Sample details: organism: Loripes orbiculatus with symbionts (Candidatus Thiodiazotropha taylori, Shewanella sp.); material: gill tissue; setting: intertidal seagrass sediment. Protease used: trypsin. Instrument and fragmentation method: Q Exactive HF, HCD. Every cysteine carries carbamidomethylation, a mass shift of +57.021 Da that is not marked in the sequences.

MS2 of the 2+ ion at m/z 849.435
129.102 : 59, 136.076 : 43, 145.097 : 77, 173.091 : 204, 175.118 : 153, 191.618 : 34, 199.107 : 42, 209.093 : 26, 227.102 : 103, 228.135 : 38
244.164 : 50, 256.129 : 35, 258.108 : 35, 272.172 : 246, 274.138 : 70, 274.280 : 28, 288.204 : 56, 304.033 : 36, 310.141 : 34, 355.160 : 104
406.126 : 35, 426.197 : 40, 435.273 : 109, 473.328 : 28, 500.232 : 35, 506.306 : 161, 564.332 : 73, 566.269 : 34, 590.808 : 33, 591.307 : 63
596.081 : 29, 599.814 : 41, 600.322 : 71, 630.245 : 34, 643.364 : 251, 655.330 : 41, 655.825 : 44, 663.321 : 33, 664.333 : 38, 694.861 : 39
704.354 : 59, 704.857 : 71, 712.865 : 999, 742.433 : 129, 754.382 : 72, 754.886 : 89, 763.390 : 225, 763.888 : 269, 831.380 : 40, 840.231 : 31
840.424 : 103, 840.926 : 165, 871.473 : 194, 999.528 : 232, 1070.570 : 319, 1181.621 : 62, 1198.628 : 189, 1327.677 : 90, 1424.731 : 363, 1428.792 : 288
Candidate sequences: no peptide assigned
Observed mass: 1696.855 Da